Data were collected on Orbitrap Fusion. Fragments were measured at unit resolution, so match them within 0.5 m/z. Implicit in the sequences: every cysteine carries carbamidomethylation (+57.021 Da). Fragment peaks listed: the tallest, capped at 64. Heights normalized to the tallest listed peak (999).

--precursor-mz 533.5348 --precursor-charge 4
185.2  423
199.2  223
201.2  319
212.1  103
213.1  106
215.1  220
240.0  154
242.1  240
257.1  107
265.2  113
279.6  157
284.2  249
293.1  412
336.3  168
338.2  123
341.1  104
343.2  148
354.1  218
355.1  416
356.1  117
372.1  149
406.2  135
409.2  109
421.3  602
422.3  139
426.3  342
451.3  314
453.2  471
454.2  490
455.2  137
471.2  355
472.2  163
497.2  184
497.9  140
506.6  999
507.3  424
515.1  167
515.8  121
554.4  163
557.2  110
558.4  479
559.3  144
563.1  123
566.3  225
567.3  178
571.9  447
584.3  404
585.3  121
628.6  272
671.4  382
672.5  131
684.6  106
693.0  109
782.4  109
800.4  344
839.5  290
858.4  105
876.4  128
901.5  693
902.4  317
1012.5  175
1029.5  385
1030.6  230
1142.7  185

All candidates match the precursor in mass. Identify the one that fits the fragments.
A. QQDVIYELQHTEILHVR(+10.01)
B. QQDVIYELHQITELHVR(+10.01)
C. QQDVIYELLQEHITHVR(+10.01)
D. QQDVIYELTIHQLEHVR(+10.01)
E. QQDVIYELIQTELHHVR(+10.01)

E fits best.

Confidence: almost certain, 99%
Explained peaks: 185.2 y1 | 240.0 b2-NH3 | 257.1 b2 | 279.6 y4++ | 284.2 y2 | 336.3 y5++ | 354.1 b3-H2O | 355.1 b3-NH3 | 356.1 b3-NH3 isotope | 372.1 b3 | 421.3 y3 | 422.3 y3 isotope | 451.3 y7++ | 453.2 b4-H2O | 454.2 b4-NH3 | 455.2 b4-NH3 isotope | 471.2 b4 | 558.4 y4 | 559.3 y4 isotope | 566.3 b5-H2O | 571.9 y9++ | 584.3 b5 | 585.3 b5 isotope | 628.6 y10++ | 671.4 y5 | 672.5 y5 isotope | 693.0 y11++ | 800.4 y6 | 858.4 b7-H2O | 876.4 b7 | 901.5 y7 | 902.4 y7 isotope | 1012.5 y8-NH3 | 1029.5 y8 | 1030.6 y8 isotope | 1142.7 y9